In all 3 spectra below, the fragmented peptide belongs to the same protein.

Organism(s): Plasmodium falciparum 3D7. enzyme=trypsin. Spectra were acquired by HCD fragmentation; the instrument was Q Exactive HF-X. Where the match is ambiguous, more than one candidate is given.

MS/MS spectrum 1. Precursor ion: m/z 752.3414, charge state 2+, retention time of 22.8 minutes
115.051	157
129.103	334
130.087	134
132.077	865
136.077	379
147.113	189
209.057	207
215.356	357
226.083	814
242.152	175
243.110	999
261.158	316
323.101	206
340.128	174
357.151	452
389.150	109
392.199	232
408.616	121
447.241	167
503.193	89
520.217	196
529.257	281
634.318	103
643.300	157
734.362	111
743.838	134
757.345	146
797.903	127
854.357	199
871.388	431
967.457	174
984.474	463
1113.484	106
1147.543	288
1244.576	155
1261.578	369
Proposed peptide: NQNYLNNNHMNK [very strong, 99%]
Peak labels:
115.051	157	?
129.103	334	y1-H2O
130.087	134	y1-NH3
132.077	865	?
136.077	379	imm(Y)
147.113	189	y1
209.057	207	?
215.356	357	?
226.083	814	b2-NH3
242.152	175	?
243.110	999	b2
261.158	316	y2
323.101	206	?
340.128	174	b3-NH3
357.151	452	b3
389.150	109	?
392.199	232	y3
408.616	121	?
447.241	167	?
503.193	89	b4-NH3
520.217	196	b4
529.257	281	y4
634.318	103	?
643.300	157	y5
734.362	111	?
743.838	134	parent-NH3 2+
757.345	146	y6
797.903	127	?
854.357	199	y7-NH3
871.388	431	y7
967.457	174	?
984.474	463	y8
1113.484	106	?
1147.543	288	y9
1244.576	155	?
1261.578	369	y10

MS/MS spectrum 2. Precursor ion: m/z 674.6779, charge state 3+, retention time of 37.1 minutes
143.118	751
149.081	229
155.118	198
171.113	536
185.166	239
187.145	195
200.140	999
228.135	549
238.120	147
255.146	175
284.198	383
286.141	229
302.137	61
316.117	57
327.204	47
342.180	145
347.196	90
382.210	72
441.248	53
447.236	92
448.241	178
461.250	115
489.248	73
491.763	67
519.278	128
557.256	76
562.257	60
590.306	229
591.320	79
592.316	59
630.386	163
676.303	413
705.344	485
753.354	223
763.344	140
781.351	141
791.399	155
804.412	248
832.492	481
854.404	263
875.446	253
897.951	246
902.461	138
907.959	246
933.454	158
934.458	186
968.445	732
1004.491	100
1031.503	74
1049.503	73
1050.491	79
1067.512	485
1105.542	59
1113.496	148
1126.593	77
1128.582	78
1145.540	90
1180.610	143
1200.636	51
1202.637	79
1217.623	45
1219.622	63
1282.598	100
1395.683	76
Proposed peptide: NINVSVIHNHIYENNNK [very strong, 99%]
Peak labels:
143.118	751	?
149.081	229	?
155.118	198	?
171.113	536	?
185.166	239	?
187.145	195	?
200.140	999	a2
228.135	549	b2
238.120	147	?
255.146	175	?
284.198	383	?
286.141	229	?
302.137	61	?
316.117	57	?
327.204	47	internal INV
342.180	145	b3
347.196	90	?
382.210	72	?
441.248	53	b4
447.236	92	?
448.241	178	?
461.250	115	?
489.248	73	y4
491.763	67	?
519.278	128	?
557.256	76	?
562.257	60	?
590.306	229	?
591.320	79	?
592.316	59	?
630.386	163	?
676.303	413	?
705.344	485	?
753.354	223	?
763.344	140	y6-H2O
781.351	141	y6
791.399	155	y13 2+
804.412	248	?
832.492	481	?
854.404	263	?
875.446	253	?
897.951	246	y15 2+
902.461	138	?
907.959	246	?
933.454	158	?
934.458	186	?
968.445	732	?
1004.491	100	?
1031.503	74	y8
1049.503	73	?
1050.491	79	?
1067.512	485	?
1105.542	59	?
1113.496	148	?
1126.593	77	?
1128.582	78	?
1145.540	90	y9
1180.610	143	?
1200.636	51	?
1202.637	79	?
1217.623	45	?
1219.622	63	?
1282.598	100	y10
1395.683	76	y11

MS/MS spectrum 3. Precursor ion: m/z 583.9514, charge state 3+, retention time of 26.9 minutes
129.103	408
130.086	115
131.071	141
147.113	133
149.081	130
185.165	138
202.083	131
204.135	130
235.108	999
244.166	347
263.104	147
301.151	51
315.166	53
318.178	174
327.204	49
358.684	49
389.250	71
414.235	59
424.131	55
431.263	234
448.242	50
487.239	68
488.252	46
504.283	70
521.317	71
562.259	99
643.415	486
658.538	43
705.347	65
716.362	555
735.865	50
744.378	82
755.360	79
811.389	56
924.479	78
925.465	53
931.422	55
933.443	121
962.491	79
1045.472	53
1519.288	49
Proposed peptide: DFSNLKNNTPDDNKK [very strong, 99%]
Peak labels:
129.103	408	y1-H2O
130.086	115	y1-NH3
131.071	141	?
147.113	133	y1
149.081	130	?
185.165	138	?
202.083	131	internal SN
204.135	130	?
235.108	999	a2
244.166	347	?
263.104	147	b2
301.151	51	y5-H2O 2+
315.166	53	internal SNL
318.178	174	?
327.204	49	?
358.684	49	y6 2+
389.250	71	y3
414.235	59	?
424.131	55	?
431.263	234	?
448.242	50	?
487.239	68	?
488.252	46	?
504.283	70	y4
521.317	71	?
562.259	99	?
643.415	486	?
658.538	43	?
705.347	65	b6
716.362	555	y6
735.865	50	y13-NH3 2+
744.378	82	y13 2+
755.360	79	?
811.389	56	?
924.479	78	?
925.465	53	?
931.422	55	?
933.443	121	b8
962.491	79	?
1045.472	53	?
1519.288	49	?

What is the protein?
RNA-binding protein, putative (PF3D7_1110400, Q8IIQ7).

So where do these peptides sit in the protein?
NQNYLNNNHMNK (388-399), DFSNLKNNTPDDNKK (672-686), NINVSVIHNHIYENNNK (687-703).

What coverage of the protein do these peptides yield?
Of 1483 residues, they cover 44 (3%).